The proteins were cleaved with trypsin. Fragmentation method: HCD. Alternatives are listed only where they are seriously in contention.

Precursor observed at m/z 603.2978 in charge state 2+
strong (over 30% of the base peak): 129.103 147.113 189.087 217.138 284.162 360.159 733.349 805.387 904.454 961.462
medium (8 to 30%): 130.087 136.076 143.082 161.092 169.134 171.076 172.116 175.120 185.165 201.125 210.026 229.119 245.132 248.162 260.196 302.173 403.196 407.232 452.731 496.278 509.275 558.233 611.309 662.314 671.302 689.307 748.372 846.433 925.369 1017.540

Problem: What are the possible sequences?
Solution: MIDIAQETER
Probability correct: 0.99

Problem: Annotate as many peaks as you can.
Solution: y1 = 175.12, a2 = 217.14, b2 = 245.13, b3 = 360.16, y5 = 662.31, y6 = 733.35, y7 = 846.43, y8 = 961.46
Probable second peptide in the scan: STLVGHDTFTK/2 at m/z 603.31, with y1 = 147.11, b2 = 189.09, y2 = 248.16, b3 = 302.17, y4 = 496.28, y5 = 611.31, y7 = 805.39, y8 = 904.45, y9 = 1017.54